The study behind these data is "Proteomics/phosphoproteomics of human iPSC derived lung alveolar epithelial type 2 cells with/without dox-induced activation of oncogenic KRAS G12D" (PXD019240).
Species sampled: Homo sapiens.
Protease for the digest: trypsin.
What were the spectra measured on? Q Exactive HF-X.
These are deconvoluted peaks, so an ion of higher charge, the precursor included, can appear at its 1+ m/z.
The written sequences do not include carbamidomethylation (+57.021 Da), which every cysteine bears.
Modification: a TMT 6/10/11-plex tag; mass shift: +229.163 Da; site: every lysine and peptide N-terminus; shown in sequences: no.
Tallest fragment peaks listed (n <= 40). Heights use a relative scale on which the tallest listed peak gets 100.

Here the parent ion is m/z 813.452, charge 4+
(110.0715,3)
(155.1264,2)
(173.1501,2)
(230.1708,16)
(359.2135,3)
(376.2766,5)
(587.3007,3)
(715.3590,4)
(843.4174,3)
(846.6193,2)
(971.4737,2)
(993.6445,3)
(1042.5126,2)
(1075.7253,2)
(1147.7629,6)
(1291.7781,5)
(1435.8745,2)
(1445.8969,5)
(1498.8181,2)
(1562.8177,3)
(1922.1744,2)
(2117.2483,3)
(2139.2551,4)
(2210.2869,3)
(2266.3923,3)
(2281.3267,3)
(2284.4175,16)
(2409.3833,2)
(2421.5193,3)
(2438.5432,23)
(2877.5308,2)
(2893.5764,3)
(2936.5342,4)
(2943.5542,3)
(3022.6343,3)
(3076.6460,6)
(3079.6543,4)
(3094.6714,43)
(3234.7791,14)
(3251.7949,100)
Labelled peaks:
| m/z | ion |
|---|---|
| 376.2766 | y1 +K |
| 846.6193 | y3 +LK |
| 1075.7253 | y5 +TQ |
| 1435.8745 | y8 +SCI |
| 1922.1744 | y10 +KE |
| 359.2135 | b1 +E |
| 587.3007 | b4 +GGN |
| 715.3590 | b5 +Q |
| 843.4174 | b6 +Q |
| 971.4737 | b7 +Q |
| 1042.5126 | b8 +A |
| 230.1708 | whole tag |
Candidates, best first:
1. EGGNQQQAASEKESCITQLKK 0.90
Theoretical neutral mass: 3249.7799 Da | Share of listed intensity explained: 15% | Bond coverage: 11 of 20 | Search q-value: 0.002 | Protein: Golgin subfamily A member 4 (GOLGA4, Q13439) | Taxon: Homo sapiens | Residues the ladder does not order: G2-N4, A9-E11, K12-E13, S14-I16, T17-Q18, L19-K20